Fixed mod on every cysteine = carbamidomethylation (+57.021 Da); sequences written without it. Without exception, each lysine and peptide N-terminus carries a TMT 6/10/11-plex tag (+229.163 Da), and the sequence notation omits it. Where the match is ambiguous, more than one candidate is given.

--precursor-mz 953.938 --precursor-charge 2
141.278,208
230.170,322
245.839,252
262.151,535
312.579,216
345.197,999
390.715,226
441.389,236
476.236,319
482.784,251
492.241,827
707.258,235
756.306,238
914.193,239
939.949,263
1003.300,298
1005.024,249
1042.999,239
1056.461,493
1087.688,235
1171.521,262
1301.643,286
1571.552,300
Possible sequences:
- DMFLDSNFTDTESR: 90%
Modifications: only the fixed ones
Chemical formula: C78[13C]4H124N19[15N]O30S
Calculated monoisotopic mass: 1905.8617 Da
Share of listed intensity explained: 45%
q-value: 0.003
Protein match: Mitogen-activated protein kinase kinase kinase 5 (MAP3K5, Q99683)
Marked peaks:
  230.170 whole tag
  262.151 y2
  345.197 b1
  476.236 b2
  492.241 y4
  1056.461 y9

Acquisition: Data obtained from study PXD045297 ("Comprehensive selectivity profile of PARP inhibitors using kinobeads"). Sample species: Homo sapiens. Experimental condition: material: lysate mix of HEK293, K-562, HepG2 cells and placenta; method: kinobeads pull-down, TMT labelled. Digestion protease: trypsin.